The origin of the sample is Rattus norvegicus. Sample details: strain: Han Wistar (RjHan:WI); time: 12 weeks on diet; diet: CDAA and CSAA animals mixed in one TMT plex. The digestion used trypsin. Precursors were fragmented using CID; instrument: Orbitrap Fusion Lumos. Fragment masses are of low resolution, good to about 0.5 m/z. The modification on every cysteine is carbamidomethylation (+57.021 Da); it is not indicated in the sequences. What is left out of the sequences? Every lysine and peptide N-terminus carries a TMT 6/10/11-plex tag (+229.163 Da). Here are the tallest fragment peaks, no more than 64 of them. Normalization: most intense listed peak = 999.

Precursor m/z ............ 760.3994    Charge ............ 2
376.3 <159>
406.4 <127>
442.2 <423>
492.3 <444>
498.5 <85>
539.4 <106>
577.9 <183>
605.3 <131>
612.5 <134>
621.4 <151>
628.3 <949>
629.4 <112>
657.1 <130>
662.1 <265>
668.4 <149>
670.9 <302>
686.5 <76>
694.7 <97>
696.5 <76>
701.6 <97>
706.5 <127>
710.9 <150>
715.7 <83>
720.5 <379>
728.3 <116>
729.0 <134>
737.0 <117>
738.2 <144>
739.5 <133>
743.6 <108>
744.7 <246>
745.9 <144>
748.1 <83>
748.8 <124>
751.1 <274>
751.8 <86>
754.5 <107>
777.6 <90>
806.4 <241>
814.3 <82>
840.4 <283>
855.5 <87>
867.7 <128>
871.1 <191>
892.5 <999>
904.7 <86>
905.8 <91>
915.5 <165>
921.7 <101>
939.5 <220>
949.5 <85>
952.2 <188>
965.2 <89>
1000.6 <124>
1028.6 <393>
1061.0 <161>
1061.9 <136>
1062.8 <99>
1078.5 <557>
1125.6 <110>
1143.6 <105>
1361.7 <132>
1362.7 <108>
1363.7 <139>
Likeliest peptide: FDITADGEPLGR
Estimated probability: 99%
Mods: only the fixed ones
Chemical formula: C64[13C]4H107N16[15N]O22
Monoisotopic mass: 1518.7881 Da
Explained intensity: 39%
Cleavages seen: 8 of 11
Termini: one end was not made by the enzyme
What each peak is: 442.2 = y4, 628.3 = y6, 915.5 = y9, 1028.6 = y10, 1143.6 = y11, 492.3 = b2, 605.3 = b3, 706.5 = b4, 777.6 = b5, 892.5 = b6, 949.5 = b7, 1078.5 = b8, 1125.6 = y11-H2O, 629.4 = y6 isotope